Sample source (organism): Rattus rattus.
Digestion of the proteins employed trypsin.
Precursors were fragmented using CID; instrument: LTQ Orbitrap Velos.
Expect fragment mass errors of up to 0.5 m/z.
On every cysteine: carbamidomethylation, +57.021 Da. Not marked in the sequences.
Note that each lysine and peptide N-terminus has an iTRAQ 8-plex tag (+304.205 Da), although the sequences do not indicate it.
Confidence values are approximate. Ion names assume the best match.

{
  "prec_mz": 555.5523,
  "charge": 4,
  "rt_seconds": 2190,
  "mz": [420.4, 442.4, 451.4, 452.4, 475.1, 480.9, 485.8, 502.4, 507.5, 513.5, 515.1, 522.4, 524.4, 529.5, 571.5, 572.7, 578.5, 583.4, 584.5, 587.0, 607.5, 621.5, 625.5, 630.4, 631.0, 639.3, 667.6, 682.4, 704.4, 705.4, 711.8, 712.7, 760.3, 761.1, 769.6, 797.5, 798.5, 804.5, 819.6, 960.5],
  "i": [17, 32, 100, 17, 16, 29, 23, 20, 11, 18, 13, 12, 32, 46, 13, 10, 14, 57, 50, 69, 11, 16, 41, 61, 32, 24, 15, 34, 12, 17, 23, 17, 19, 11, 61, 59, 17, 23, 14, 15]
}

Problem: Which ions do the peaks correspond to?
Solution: 451.4 (y1 +K); 442.4 (y2^2 +K); 529.5 (y4^2 +SS); 587.0 (y5^2 +D); 630.4 (y6^2 +S); 711.8 (y7^2 +Y); 769.6 (y8^2 +D); 420.4 (b1 +D); 583.4 (b2 +Y); 682.4 (b3 +V); 797.5 (b4 +D); 960.5 (b5 +Y); 480.9 (b5^2); 524.4 (b6^2 +S); 625.5 (b8^2 +DS); 621.5 (y6-H2O^2); 452.4 (y1 13C); 798.5 (b4 13C)

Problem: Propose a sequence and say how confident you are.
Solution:
  DYVDYSDSSKK 0.99

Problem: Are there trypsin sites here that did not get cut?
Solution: 1 missed: after K10.

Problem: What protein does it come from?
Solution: H/ACA ribonucleoprotein complex subunit DKC1 (Dkc1, P40615, Rattus norvegicus), residues 416 to 426.

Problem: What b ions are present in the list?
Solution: b1, b2, b3, b4, b5, b6 and b8.

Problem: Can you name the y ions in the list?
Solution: y1, y2, y4, y5, y6, y7 and y8.